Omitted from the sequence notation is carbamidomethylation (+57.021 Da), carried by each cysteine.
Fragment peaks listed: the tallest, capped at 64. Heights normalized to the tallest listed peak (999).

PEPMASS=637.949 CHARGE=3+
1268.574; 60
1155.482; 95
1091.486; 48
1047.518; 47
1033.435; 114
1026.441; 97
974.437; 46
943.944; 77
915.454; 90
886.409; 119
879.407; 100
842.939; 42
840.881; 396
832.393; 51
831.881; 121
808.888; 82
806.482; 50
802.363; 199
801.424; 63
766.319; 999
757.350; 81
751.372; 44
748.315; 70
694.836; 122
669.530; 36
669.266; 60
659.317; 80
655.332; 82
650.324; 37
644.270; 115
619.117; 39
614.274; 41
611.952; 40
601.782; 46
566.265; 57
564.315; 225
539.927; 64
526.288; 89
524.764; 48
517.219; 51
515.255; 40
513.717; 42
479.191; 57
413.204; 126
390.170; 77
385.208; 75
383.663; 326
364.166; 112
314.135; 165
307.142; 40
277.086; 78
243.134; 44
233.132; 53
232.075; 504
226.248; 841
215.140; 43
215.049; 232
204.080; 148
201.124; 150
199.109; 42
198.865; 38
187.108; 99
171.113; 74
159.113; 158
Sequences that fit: {"ACPTDVLEM(+15.99)IPW(+3.99)DGCK": "90%"}
Modifications: oxidation on M9 and oxidation to kynurenine on W12 | Matched intensity: 58% | Bonds covered: 10 of 15 | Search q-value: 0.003 | Protein: Photosystem I iron-sulfur center (psaC, P62090) | Protein positions: 20-35 | Protein's organism: Arabidopsis thaliana | Precursor neutral mass: 1910.825 Da | Order not fixed by the main ion series: A1-C2, P3-V6, C15-K16
Explained peaks: 171.113 [int. PT-CO] | 199.109 [int. PT] | 204.080 [a2] | 215.140 [int. LE-CO] | 232.075 [b2] | 243.134 [int. LE] | 277.086 [int. EM(+15.99)] | 307.142 [y2] | 314.135 [int. PTD] | 364.166 [y3] | 383.663 [y6++] | 390.170 [int. LEM(+15.99)] | 413.204 [int. PTDV] | 479.191 [y4] | 513.717 [y8++] | 526.288 [int. PTDVL] | 644.270 [b6] | 655.332 [int. PTDVLE] | 669.266 [y5] | 748.315 [y6-H2O] | 757.350 [b7] | 766.319 [y6] | 808.888 [y14-CH4SO++] | 831.881 [y14-H2O++] | 840.881 [y14++] | 879.407 [y7] | 886.409 [b8] | 1026.441 [y8] | 1033.435 [b9] | 1091.486 [y9-CH4SO] | 1155.482 [y9] | 1268.574 [y10]

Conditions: The sample is from Arabidopsis thaliana. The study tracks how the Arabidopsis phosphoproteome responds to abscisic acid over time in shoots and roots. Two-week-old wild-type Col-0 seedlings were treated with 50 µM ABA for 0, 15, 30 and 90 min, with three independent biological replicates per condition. The protein sample was treated with trypsin for digestion. The instrument was Q Exactive, and the fragmentation method was HCD.